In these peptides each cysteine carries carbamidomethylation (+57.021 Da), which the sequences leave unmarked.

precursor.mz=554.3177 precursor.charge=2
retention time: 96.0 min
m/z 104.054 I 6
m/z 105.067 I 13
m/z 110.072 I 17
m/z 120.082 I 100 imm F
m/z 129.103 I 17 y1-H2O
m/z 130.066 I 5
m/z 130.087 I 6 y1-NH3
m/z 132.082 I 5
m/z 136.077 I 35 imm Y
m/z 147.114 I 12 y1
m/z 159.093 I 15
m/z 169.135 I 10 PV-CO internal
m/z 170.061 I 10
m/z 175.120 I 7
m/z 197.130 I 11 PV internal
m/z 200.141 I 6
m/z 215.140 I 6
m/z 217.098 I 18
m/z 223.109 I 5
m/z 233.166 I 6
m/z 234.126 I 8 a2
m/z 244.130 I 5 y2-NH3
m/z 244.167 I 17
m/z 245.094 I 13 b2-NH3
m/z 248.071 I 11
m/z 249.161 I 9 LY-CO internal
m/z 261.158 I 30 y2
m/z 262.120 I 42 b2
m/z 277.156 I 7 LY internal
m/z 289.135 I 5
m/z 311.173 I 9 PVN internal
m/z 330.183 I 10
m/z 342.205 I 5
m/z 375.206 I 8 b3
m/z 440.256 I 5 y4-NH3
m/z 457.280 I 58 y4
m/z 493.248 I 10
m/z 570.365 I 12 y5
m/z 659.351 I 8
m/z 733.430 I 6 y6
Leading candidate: FNLYIPVNK (99%)
PTMs: none
Elemental formula: C54H82N12O13
Theoretical neutral mass: 1106.6124 Da
Error: +7.6 ppm
Protein: Dolichyl-diphosphooligosaccharide--protein glycotransferase (CAALFM_C505020CA, Q5AK26)
Protein positions: 238-246

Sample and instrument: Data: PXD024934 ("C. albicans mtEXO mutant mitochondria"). Material from Candida albicans was analysed. The sample: material: isolated mitochondria; extract: FASP trypsin digest. Proteins were proteolysed with trypsin. Spectra were recorded on LTQ Orbitrap Elite using HCD fragmentation.